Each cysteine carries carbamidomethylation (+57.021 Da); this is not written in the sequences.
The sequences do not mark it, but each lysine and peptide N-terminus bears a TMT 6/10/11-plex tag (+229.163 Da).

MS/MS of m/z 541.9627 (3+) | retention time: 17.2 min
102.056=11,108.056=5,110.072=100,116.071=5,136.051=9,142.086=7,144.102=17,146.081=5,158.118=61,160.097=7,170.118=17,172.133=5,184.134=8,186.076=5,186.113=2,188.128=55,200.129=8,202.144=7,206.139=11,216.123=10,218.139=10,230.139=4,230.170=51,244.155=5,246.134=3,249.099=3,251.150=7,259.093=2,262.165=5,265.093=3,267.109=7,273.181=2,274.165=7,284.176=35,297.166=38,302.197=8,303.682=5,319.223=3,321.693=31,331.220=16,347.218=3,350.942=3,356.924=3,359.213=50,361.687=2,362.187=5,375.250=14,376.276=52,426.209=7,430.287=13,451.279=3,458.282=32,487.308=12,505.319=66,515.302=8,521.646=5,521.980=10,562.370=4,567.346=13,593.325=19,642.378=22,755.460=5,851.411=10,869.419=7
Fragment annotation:
ion	m/z
y(1)	376.28
y(2)	505.32
y(3)	642.38
y(3)^2	321.69
y(4)	755.46
b(1)	359.21
b(2)	458.28
b(5)	869.42
y(2)-18	487.31
y(2)-18^2	244.16
b(3)-18	593.33
b(3)-18^2	297.17
b(4)-18^2	361.69
b(5)-18	851.41
b(5)-18^2	426.21
a(1)	331.22
a(2)	430.29
int HE-18	249.10
int LH	251.15
int EE	259.09
int HE	267.11
imm E	102.06
imm H	110.07
tag ion	230.17
Candidates:
1. EVH(+15.99)EELHEK, moderate
Neutral mass: 1622.866 Da

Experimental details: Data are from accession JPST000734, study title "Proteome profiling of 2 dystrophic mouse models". The analysed material came from Mus musculus. Sample conditions: strain: C57BL/6 background; material: tibialis anterior muscle; health: mixed: healthy and Duchenne muscular dystrophy models; time: 80 weeks of age; multiplexed genotypes: wild type, mdx, mdx52 (3 mice each); fraction: IEF fraction 71. Digestion of the proteins employed trypsin. The mass spectrometer used was Q Exactive, with HCD as the fragmentation method.